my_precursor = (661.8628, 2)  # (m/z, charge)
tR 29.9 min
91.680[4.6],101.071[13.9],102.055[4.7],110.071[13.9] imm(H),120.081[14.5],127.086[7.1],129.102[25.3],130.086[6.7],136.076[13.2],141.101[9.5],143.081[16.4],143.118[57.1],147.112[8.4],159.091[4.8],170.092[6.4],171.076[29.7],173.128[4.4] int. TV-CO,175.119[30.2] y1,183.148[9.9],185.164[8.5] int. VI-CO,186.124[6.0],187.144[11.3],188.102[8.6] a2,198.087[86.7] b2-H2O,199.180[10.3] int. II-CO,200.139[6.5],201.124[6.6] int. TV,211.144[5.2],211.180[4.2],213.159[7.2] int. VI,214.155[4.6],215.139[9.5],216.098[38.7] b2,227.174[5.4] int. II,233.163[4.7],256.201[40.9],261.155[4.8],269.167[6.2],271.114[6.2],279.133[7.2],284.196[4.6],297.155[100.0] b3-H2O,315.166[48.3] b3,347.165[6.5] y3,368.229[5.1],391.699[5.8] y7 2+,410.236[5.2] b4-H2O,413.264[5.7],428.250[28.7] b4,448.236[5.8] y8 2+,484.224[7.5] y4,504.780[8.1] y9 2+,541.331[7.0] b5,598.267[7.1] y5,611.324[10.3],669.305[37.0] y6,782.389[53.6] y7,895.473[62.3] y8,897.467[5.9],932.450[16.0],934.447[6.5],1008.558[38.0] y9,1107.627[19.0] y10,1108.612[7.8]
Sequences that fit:
1. (+57.02)-GTVIIIANHGDR	0.60
Measured neutral mass: 1321.711 Da

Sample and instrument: Recorded for this sample: material: liver. Proteins were subjected to digestion with trypsin. Precursor fragmentation: HCD.